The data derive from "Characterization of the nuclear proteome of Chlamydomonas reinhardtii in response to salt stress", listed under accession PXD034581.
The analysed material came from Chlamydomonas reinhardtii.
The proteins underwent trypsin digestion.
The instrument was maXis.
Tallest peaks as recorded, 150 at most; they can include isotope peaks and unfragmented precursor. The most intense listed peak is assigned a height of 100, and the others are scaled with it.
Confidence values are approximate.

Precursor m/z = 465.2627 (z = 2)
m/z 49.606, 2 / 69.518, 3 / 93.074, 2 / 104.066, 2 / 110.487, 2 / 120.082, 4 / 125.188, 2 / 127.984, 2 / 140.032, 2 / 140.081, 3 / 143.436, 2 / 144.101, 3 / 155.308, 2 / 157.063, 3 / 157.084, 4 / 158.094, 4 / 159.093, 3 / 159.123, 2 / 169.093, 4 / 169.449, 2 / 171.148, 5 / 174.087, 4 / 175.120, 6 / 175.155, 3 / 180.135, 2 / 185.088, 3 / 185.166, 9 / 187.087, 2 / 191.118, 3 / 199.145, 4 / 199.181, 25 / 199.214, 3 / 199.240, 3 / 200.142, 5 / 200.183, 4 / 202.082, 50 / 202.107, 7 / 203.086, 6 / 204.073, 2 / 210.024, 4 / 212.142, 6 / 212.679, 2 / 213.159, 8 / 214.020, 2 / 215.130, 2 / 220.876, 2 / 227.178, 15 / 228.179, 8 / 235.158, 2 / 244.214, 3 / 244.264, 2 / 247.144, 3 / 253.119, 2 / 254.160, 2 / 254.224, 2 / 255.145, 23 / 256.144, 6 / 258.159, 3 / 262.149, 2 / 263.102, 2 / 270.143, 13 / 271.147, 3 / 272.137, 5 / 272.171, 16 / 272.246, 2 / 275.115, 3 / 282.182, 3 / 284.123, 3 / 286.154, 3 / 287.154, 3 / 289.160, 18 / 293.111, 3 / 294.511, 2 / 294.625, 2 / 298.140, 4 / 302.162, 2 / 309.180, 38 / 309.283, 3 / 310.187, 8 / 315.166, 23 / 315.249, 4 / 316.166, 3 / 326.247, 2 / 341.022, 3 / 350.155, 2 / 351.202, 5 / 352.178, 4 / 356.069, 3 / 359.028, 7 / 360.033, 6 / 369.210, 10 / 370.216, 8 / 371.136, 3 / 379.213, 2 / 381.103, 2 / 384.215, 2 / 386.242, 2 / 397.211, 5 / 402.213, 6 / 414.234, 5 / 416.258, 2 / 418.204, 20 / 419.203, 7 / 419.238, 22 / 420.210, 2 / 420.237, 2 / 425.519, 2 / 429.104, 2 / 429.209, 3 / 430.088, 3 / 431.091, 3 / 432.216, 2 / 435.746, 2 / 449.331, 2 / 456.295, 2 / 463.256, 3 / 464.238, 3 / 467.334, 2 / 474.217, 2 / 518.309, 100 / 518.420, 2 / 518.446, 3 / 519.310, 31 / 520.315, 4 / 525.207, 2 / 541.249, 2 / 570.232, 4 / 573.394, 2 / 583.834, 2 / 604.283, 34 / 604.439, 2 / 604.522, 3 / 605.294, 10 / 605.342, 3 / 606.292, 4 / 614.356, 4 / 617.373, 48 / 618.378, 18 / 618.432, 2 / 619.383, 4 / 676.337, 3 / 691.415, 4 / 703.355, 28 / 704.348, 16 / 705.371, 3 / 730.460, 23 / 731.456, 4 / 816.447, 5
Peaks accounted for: 175.120 y1, 289.160 y3, 418.204 y4, 604.283 y5, 703.355 y6, 352.178 y6 2+, 816.447 y7, 227.178 b2, 326.247 b3, 158.094 y1-NH3, 272.137 y3-NH3, 199.181 a2, 159.093 imm(W)
Leading candidate: LLVWEGGR [0.98]
PTMs: none | Elemental formula: C43H68N12O11 | Precursor error: -2.4 ppm | Explained intensity: 17% | Backbone bonds with an ion: 6 of 7 | Organism: Chlamydomonas reinhardtii | Observed mass: 928.511 Da | Order taken from the database: none